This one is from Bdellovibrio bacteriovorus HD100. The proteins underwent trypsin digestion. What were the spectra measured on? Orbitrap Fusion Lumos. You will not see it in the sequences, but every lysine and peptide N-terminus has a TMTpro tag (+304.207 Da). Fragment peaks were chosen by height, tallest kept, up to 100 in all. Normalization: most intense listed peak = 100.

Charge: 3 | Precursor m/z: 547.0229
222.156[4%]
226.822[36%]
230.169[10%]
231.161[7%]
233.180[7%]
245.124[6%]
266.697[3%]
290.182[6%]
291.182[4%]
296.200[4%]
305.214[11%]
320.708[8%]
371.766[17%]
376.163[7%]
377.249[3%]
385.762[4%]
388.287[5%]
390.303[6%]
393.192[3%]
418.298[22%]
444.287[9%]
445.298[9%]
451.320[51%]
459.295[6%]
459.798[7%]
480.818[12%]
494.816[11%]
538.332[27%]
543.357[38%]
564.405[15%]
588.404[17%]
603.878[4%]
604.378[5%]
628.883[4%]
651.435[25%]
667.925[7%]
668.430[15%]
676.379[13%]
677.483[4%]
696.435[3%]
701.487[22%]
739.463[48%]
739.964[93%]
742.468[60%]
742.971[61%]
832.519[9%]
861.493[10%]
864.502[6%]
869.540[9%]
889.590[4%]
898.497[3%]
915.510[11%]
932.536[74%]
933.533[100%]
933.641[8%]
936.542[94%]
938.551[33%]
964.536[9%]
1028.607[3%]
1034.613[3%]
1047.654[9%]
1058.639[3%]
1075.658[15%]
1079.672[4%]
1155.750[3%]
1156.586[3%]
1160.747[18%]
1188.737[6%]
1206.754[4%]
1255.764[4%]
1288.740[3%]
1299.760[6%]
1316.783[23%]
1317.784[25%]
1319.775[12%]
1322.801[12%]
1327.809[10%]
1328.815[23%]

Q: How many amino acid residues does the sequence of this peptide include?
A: Residue count: 9.

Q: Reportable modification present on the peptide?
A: No, there is none to report.

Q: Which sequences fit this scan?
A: RVPIFASIK - very high

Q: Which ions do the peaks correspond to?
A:
  231.161 b1^2
  305.214 intact tag
  320.708 b3-NH3^2
  377.249 b4-NH3^2
  385.762 b4^2
  451.320 y1
  459.295 b5^2
  459.798 b5^2+i
  494.816 b6^2
  538.332 b7^2
  543.357 b2-NH3
  564.405 y2
  651.435 y3
  869.540 y5
  1058.639 b7-NH3
  1075.658 b7
  1079.672 y7
  1160.747 a8
  1188.737 b8

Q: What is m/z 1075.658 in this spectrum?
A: The peak at m/z 1075.658 belongs to b7, i.e. the first 7 residues (RVPIFAS), charge 1+.

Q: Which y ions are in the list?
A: y1, y2, y3, y5 and y7.

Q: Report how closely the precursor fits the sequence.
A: Since the calculated m/z is 547.0232, the error works out to -0.6 ppm.